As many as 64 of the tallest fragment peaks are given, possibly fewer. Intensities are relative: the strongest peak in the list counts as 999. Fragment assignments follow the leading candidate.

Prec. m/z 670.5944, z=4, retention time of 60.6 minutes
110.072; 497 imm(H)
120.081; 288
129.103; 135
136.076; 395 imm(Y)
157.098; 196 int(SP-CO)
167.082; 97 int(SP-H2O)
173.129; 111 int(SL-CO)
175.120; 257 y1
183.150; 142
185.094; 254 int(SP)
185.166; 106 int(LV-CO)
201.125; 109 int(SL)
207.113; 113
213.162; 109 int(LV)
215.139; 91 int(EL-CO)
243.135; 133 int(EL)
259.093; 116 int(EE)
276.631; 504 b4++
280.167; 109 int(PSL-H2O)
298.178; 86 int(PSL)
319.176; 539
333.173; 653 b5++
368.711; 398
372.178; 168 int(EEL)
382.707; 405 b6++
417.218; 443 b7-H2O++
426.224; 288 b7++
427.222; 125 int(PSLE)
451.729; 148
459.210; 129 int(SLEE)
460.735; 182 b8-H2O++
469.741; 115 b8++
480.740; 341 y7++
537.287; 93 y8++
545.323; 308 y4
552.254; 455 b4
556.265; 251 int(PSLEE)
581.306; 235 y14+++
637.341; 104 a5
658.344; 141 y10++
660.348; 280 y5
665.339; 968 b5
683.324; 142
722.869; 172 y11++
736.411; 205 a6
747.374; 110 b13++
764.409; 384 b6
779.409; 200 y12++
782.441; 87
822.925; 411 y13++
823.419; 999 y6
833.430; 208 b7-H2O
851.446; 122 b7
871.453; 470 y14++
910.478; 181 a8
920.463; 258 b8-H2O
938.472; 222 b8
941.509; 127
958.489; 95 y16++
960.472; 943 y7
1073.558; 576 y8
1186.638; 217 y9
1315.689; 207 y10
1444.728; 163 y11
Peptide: HREELVSSPSLEEIIHYDLWAR 0.99
Modified residues: none; Molecular formula: C120H183N33O37; Calculated mass: 2678.3453 Da; Error: +1.2 ppm; Matched intensity: 88%; Bonds covered: 16 of 21; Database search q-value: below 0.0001; Observed mass: 2678.348 Da; Order not shown by the fragments: H1-E4, L19-A21

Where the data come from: The peptides come from proteins digested with trypsin. Fragmentation mode: HCD.